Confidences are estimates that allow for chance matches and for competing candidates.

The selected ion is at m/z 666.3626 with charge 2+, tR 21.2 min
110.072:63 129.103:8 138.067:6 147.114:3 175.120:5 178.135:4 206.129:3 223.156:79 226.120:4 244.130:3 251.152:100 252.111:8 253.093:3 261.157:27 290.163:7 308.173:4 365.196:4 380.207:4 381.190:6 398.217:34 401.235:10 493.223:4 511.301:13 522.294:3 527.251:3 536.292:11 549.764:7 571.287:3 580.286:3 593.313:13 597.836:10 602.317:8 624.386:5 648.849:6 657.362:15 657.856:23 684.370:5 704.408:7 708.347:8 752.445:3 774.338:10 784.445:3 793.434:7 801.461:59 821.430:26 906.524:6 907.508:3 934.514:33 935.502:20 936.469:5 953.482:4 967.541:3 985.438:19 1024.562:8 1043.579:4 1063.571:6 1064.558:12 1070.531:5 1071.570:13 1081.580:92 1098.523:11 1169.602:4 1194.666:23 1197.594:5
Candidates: {"HLGGSQQLLHNK": "99%"}
Modifications: none
Monoisotopic mass: 1330.7106 Da
Precursor error: +0.0 ppm
Bond coverage: 10 of 11
Source protein: Semenogelin-1 (SEMG1, P04279)
Neutral mass: 1330.711 Da
Marked peaks:
| m/z | ion |
|---|---|
| 110.072 | imm(H) |
| 129.103 | y1-H2O |
| 147.114 | y1 |
| 223.156 | a2 |
| 244.130 | y2-NH3 |
| 251.152 | b2 |
| 252.111 | internal HN |
| 261.157 | y2 |
| 290.163 | b3-H2O |
| 308.173 | b3 |
| 365.196 | b4 |
| 380.207 | y3-H2O |
| 381.190 | y3-NH3 |
| 398.217 | y3 |
| 511.301 | y4 |
| 536.292 | b10++ |
| 580.286 | b6 |
| 593.313 | b11++ |
| 597.836 | y11++ |
| 624.386 | y5 |
| 657.362 | p-H2O++ |
| 657.856 | p-NH3++ |
| 708.347 | b7 |
| 752.445 | y6 |
| 793.434 | a8 |
| 821.430 | b8 |
| 906.524 | a9 |
| 934.514 | b9 |
| 967.541 | y8 |
| 1024.562 | y9 |
| 1043.579 | a10 |
| 1063.571 | y10-H2O |
| 1064.558 | y10-NH3 |
| 1071.570 | b10 |
| 1081.580 | y10 |
| 1194.666 | y11 |

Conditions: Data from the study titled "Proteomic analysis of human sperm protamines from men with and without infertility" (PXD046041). Taxonomy: Homo sapiens. Sample details: material: sperm; extract: acid-extracted protamines, gel bands of protamine 1 and 2. Digest: trypsin. Measured on Orbitrap Fusion Lumos.